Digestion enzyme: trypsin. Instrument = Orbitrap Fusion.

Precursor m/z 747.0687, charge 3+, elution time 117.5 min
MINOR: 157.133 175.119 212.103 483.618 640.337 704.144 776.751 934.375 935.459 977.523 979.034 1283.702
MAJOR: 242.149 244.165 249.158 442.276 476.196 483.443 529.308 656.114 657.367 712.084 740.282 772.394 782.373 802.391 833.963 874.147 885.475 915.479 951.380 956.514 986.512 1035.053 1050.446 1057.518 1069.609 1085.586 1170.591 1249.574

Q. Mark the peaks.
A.
175.12: y1+
242.15: QL internal
442.28: y4+
529.31: y5+
640.34: y6-NH3+
657.37: y6+
772.39: y7+
833.96: y15++
885.48: y8+
956.51: y9+
977.52: y18++
1035.05: y19++
1057.52: b10+
1069.61: y10+
1170.59: b11+
1283.70: b12+

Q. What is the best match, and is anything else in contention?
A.
#1 GIDGTEQLDKIIAIDQSPIGR - very strong

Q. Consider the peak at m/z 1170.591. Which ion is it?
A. m/z 1170.591 is labelled b11+, which refers to the first 11 residues (GIDGTEQLDKI), charge 1+.